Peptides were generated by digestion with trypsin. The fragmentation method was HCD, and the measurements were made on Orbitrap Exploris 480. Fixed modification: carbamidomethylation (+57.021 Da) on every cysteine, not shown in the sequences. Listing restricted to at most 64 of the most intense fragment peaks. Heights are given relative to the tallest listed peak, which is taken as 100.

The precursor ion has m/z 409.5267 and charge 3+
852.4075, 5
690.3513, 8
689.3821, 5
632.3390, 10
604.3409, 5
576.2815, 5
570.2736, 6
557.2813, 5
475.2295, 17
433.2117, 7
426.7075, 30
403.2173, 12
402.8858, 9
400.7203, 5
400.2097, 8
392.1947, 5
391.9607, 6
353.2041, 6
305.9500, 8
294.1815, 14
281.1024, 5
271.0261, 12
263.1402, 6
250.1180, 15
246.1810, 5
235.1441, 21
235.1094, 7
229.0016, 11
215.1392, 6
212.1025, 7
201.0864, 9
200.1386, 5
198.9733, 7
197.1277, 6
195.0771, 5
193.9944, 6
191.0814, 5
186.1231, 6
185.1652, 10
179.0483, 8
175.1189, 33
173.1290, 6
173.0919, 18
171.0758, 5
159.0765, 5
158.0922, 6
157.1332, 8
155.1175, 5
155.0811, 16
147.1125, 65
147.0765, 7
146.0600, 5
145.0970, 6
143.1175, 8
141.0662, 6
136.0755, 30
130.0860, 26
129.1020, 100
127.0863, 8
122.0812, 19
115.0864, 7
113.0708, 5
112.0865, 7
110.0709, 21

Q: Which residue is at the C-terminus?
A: That is arginine (R).

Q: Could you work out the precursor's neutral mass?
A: That works out to 1225.558 Da: (m/z − 1.00728) × 3.

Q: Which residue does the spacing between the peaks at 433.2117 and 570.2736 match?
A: The difference is 137.0619, which corresponds to histidine (H), residue mass 137.0589.

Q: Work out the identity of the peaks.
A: 175.1189 y1 +R; 433.2117 y4 +GNS; 570.2736 y5 +H; 852.4075 y8 +PGQ; 426.7075 y8++; 475.2295 y9++ +P; 158.0922 y1-NH3; 250.1180 a2; 110.0709 imm(H); 112.0865 imm(R-NH3); 136.0755 imm(Y)

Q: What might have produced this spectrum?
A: NYPPGQHGNSR
Reliability: 0.98

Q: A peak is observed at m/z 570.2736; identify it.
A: The peak at m/z 570.2736 belongs to y5, i.e. the last 5 residues (HGNSR), charge 1+.

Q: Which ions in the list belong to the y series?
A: y1, y4, y5, y8 and y9.